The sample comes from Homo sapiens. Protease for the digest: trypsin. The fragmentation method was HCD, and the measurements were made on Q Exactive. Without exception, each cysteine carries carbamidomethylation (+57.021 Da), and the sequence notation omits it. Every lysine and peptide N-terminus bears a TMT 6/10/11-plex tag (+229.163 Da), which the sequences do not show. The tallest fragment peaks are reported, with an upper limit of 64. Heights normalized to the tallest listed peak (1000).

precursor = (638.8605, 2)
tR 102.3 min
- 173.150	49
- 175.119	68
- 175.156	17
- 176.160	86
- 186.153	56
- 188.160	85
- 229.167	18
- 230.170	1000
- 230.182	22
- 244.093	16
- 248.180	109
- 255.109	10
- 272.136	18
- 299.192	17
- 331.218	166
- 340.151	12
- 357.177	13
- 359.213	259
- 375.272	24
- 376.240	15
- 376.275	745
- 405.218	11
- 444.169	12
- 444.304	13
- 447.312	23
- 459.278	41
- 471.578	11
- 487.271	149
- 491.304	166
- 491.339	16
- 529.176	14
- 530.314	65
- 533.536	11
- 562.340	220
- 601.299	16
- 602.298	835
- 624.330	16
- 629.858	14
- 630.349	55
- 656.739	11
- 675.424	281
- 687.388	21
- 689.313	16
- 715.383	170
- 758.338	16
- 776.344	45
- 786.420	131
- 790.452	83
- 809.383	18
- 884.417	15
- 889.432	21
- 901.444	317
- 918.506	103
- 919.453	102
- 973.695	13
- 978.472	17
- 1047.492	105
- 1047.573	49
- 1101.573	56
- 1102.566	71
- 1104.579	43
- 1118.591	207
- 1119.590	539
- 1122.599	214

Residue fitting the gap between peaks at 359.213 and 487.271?
The residue mass of glutamine (Q) is 128.059, which matches the gap of 128.058.

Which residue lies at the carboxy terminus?
Lysine, i.e. K.

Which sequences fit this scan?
{"EQDIADK": 0.99}

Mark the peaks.
376.275 = y1; 491.304 = y2; 562.340 = y3; 675.424 = y4; 790.452 = y5; 918.506 = y6; 359.213 = b1; 487.271 = b2; 602.298 = b3; 715.383 = b4; 786.420 = b5; 901.444 = b6; 884.417 = b6-NH3; 331.218 = a1; 459.278 = a2; 687.388 = a4; 629.858 = parent-H2O^2+; 630.349 = parent-NH3^2+; 244.093 = int(QD); 357.177 = int(QDI); 230.170 = cleaved tag